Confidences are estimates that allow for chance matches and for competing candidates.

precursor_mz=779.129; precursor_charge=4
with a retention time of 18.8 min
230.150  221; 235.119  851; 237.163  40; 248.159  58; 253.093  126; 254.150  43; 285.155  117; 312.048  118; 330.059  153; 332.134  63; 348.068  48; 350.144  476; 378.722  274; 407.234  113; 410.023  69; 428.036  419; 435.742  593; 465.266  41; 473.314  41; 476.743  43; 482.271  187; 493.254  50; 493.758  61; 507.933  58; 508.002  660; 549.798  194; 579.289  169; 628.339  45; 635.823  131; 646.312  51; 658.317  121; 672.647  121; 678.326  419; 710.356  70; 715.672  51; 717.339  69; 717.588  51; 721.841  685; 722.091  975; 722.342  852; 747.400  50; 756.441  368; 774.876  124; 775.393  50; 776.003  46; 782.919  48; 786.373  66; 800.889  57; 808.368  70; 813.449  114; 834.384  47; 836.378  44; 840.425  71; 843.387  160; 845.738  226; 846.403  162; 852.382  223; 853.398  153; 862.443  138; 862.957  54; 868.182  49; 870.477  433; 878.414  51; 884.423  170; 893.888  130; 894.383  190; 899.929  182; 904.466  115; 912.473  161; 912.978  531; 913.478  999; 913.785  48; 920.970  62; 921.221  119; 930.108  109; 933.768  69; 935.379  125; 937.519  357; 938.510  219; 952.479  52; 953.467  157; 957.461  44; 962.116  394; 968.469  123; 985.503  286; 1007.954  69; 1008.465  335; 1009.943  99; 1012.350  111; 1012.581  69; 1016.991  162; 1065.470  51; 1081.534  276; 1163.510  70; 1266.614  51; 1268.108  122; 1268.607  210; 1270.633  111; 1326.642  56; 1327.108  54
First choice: TKPHDPLYEPHLDGQDGDLDGGPGERVAK 99%
Share of listed intensity explained: 51%
From protein: Pseudouridine synthase (CCNA_00230, A0A0H3C6A3)
Position in protein: 2-30
Species: Caulobacter vibrioides
Precursor neutral mass: 3112.487 Da
Stretches of unproven order: T1-K2, P3-D5, P6-Y8, D13-G14, Q15-D16, G17-D18, P23-E25, R26-K29
Explained peaks: 473.314 (y4), 237.163 (y4++), 756.441 (y7 +PGE), 378.722 (y7++), 813.449 (y8 +G), 407.234 (y8++), 870.477 (y9 +G), 435.742 (y9++), 985.503 (y10 +D), 493.254 (y10++), 549.798 (y11++ +L), 1270.633 (y13 +GD), 635.823 (y13++), 843.387 (y17++), 899.929 (y18++ +L), 968.469 (y19++ +H), 1016.991 (y20++ +P), 678.326 (y20+++), 1268.108 (y24++), 845.738 (y24+++), 962.116 (y27+++ +PHD), 721.841 (y27++++), 230.150 (b2 +TK), 579.289 (b5 +PHD), 952.479 (b8 +PLY), 476.743 (b8++), 1081.534 (b9 +E), 658.317 (b11++ +PH), 800.889 (b14++ +LDG), 1008.465 (b18++), 672.647 (b18+++), 834.384 (y17-H2O++), 774.876 (precursor-NH3++++), 350.144 (int PHD), 493.758 (y10++ iso1), 722.091 (y27++++ iso1), 722.342 (y27++++ iso2), 1268.607 (y24++ iso1)

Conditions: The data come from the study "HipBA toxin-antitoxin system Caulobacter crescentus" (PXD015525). Organism of origin: Caulobacter vibrioides NA1000. Experimental condition: strain: NA1000; material: cells; genotype: wild type; time: exponential phase; medium: PYE; extract: SCX fraction, IMAC phosphopeptide enrichment. Protein cleavage by trypsin. Measured on Q Exactive (HCD).